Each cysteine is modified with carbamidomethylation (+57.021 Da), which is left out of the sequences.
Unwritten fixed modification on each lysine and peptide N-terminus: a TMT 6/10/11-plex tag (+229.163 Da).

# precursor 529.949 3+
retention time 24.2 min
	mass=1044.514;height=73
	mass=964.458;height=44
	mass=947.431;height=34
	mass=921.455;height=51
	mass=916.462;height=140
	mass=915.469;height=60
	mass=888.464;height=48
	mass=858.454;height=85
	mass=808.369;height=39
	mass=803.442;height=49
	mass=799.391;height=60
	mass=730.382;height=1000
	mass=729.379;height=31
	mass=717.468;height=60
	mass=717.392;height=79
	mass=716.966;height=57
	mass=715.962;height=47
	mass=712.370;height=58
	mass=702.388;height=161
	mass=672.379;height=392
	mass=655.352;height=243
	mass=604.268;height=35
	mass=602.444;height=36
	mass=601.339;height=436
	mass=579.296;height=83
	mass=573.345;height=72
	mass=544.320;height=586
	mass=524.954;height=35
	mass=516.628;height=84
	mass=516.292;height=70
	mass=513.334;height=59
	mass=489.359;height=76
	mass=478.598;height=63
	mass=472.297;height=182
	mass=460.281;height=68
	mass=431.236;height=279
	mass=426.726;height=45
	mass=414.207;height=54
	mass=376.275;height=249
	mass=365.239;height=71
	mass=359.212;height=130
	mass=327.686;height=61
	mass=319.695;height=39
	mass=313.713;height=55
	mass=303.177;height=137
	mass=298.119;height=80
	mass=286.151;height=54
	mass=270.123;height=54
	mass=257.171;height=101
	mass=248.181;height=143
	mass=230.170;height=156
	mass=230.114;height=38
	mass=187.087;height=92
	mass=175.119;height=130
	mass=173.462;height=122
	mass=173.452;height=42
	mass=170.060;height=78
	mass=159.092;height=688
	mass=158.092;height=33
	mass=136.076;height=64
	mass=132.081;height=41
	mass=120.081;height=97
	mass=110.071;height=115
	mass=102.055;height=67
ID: ELEEWQLQQR (prob. 0.99)
Chemical formula: C67[13C]4H111N18[15N]O22; Theoretical neutral mass: 1586.8256 Da; Explained intensity: 65%; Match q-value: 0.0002; Source protein: Meiosis-specific nuclear structural protein 1 (MNS1, Q8NEH6); Residues: 426-435; Residues the ladder does not order: none
Explained peaks: [(102.06, "imm E"), (158.09, "y1-NH3"), (159.09, "imm W"), (175.12, "y1"), (230.17, "cleaved tag"), (286.15, "y2-NH3"), (303.18, "y2"), (359.21, "b1"), (414.21, "y3-NH3"), (431.24, "y3"), (472.30, "b2"), (544.32, "y4"), (573.35, "a3"), (601.34, "b3"), (655.35, "y5-NH3"), (672.38, "y5"), (702.39, "a4"), (712.37, "b4-H2O"), (730.38, "b4"), (858.45, "y6"), (888.46, "a5"), (916.46, "b5"), (1044.51, "b6")]

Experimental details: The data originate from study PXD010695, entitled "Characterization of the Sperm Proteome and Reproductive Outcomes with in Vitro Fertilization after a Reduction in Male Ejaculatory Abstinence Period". The sample is from Homo sapiens. Conditions of this sample: material: sperm from semen; clinical group: normal. Digestion was done with trypsin. The measurements used Orbitrap Fusion as the mass spectrometer and HCD for fragmentation.